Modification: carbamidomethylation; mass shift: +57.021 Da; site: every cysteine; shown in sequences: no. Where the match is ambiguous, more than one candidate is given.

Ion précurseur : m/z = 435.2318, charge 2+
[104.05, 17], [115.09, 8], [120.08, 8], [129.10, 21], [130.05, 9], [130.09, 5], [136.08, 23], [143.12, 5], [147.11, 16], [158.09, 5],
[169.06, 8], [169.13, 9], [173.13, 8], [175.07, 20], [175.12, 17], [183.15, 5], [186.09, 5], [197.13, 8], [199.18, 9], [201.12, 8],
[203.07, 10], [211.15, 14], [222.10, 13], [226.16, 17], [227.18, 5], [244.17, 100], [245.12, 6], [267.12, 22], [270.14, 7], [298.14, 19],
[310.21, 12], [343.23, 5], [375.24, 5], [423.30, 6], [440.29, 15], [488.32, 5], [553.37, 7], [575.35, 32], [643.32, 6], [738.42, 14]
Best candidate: MYSLLSR [confident, 99%]
Chemical formula: C38H64N10O11S; Theoretical neutral mass: 868.4477 Da; Share of listed intensity explained: 27%; Bond coverage: 5 of 6; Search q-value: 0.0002; Protein: Cullin-1 (cul-1, V5IP38); Organism: Neurospora crassa; Residues whose order the peaks leave open: L5-S6
Annotation:
575.35  y5
136.08  Imm-Y
267.12  a2
175.12  y1
104.05  Imm-M
738.42  y6
245.12  y2-NH3
488.32  y4
158.09  y1-NH3
375.24  y3

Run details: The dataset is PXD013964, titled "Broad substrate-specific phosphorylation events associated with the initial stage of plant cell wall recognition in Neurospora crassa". Origin (species): Neurospora crassa. Sample details: strain: FGSC 2489; genotype: wild type; medium: Vogel's salts, pre-grown on 2% sucrose; treatment: D-xylose; dose: 2 mM; time: 2 minute. Digestion enzyme: trypsin. Data acquired on Q Exactive.